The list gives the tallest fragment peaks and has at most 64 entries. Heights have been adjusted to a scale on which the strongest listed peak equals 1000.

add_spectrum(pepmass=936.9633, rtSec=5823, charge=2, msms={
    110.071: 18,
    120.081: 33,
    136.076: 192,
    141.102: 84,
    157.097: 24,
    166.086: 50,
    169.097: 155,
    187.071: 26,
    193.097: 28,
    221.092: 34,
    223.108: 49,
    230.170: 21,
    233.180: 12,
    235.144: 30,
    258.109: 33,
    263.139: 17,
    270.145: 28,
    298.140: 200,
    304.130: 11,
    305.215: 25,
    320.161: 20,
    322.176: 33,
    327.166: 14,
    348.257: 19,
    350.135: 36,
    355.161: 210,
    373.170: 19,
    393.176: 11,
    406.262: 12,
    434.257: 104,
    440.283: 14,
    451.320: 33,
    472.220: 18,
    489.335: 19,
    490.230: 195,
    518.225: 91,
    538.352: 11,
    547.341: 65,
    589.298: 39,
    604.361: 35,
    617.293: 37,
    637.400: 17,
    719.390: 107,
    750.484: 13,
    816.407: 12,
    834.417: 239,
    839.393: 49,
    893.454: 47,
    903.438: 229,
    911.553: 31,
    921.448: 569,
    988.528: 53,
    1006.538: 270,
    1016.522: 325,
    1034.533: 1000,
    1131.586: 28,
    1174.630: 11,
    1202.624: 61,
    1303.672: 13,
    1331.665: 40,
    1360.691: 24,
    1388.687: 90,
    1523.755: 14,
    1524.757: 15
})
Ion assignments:
166.086 → y1
223.108 → y2
322.176 → y3
839.393 → y8
434.257 → b1
547.341 → b2
604.361 → b3
719.390 → b4
834.417 → b5
921.448 → b6
1034.533 → b7
1131.586 → b8
1202.624 → b9
1331.665 → b10
1388.687 → b11
816.407 → b5-H2O
903.438 → b6-H2O
1016.522 → b7-H2O
406.262 → a1
893.454 → a6
1006.538 → a7
1174.630 → a9
1303.672 → a10
1360.691 → a11
141.102 → PA-CO internal
157.097 → VG internal
169.097 → PA internal
187.071 → EG internal
193.097 → GY-CO internal
221.092 → GY internal
235.144 → YV-CO internal
258.109 → AEG internal
263.139 → YV internal
298.140 → PAE internal
320.161 → GYV internal
350.135 → EGY internal
355.161 → PAEG internal
518.225 → PAEGY internal
617.293 → PAEGYV internal
120.081 → imm. F
136.076 → imm. Y
305.215 → intact tag
Best hit: (tmtpro)-ELGDDSLPAEGYVGF (confidence 99%)
Modified residues: a TMTpro tag on the N-terminus | Formula: C78[13C]7H126N16[15N]2O29 | Monoisotopic mass: 1871.9114 Da | Share of listed intensity explained: 88% | Backbone bonds with an ion: 14 of 14 | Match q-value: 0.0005

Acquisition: Origin (species): Rattus norvegicus. Conditions of this sample: material: hippocampus; time: aged (70 weeks old at start); tmt mix: ethanol gavage and water gavage rats; fraction: 10. Proteins were subjected to digestion with trypsin. Source instrument: Q Exactive HF.